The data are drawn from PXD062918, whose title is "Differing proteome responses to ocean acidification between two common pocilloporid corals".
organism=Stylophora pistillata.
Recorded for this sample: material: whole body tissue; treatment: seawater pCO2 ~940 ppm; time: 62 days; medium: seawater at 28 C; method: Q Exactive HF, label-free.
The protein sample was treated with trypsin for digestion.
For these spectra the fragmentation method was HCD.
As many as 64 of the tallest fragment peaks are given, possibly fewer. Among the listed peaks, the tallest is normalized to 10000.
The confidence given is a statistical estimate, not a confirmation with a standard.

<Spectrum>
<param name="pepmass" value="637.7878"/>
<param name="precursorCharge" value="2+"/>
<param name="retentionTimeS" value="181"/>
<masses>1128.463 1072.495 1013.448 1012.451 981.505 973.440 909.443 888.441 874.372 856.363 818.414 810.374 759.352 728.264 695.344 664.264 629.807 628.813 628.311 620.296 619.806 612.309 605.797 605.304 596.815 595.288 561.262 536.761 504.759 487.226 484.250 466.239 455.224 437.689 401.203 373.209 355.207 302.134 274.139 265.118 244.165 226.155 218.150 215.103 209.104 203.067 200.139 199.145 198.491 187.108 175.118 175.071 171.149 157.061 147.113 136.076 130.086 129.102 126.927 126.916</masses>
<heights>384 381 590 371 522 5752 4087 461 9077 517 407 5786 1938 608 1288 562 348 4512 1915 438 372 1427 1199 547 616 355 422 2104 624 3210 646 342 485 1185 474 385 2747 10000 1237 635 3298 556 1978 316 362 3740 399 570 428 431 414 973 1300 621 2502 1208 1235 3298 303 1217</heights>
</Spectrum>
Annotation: 147.113 y1; 218.150 y2; 355.207 y3; 484.250 y4; 612.309 y5; 759.352 y6; 874.372 y7; 437.689 y7 2+; 973.440 y8; 487.226 y8 2+; 536.761 y9 2+; 203.067 b2; 302.134 b3; 401.203 b4; 1128.463 b10; 129.102 y1-H2O; 130.086 y1-NH3; 200.139 y2-H2O; 466.239 y4-H2O; 595.288 y5-NH3; 695.344 y6-CH4SO; 810.374 y7-CH4SO; 856.363 y7-H2O; 909.443 y8-CH4SO; 455.224 y8-CH4SO 2+; 504.759 y9-CH4SO 2+; 175.071 a2; 274.139 a3; 373.209 a4; 171.149 VV-CO internal; 187.108 DV-CO internal; 199.145 VV internal; 209.104 HA internal; 215.103 DV internal
Leading candidate: SDVVDM[+15.9949]QEHAK, 99%
Molecular formula: C51H83N15O21S
Calculated monoisotopic mass: 1273.5609 Da
Matched intensity: 76%
Bond coverage: 9 of 10
From protein: Uncharacterized protein (AWC38_SpisGene4055, A0A2B4SRP4)
Protein positions: 129-139
Order not fixed by the main ion series: S1-D2